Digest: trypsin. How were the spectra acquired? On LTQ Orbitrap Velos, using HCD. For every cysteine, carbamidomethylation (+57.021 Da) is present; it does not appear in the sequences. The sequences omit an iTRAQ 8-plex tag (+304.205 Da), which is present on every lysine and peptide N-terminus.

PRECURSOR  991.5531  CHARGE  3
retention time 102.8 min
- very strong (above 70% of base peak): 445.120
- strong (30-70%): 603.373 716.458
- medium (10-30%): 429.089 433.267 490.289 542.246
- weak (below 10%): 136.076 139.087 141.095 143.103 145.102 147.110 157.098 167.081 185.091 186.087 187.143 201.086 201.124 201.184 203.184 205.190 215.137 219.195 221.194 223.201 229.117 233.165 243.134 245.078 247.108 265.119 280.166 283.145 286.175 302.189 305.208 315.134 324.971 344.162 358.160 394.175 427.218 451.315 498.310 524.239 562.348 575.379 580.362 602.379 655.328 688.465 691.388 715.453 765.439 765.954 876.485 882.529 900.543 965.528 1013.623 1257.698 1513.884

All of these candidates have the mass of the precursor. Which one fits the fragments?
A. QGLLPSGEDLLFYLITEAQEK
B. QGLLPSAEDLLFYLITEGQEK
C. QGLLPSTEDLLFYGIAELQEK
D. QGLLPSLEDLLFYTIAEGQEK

Answer: D
Matching the b and y ions to the spectrum gives 7 for A, 8 for B, 7 for C and 11 for D.

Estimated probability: 99%
Annotation: 136.076 (immonium Y); 286.175 (TIA internal); 305.208 (cleaved tag); 315.134 (EGQ internal); 358.160 (LED internal); 427.218 (PSLE internal); 433.267 (b1); 451.315 (y1); 490.289 (b2); 542.246 (PSLED internal); 562.348 (y2-H2O); 575.379 (a3); 580.362 (y2); 603.373 (b3); 655.328 (PSLEDL internal); 688.465 (a4); 691.388 (y3-NH3); 716.458 (b4); 765.439 (y4); 876.485 (y5-H2O); 882.529 (b6-H2O); 900.543 (b6); 965.528 (y6); 1013.623 (b7); 1257.698 (b9)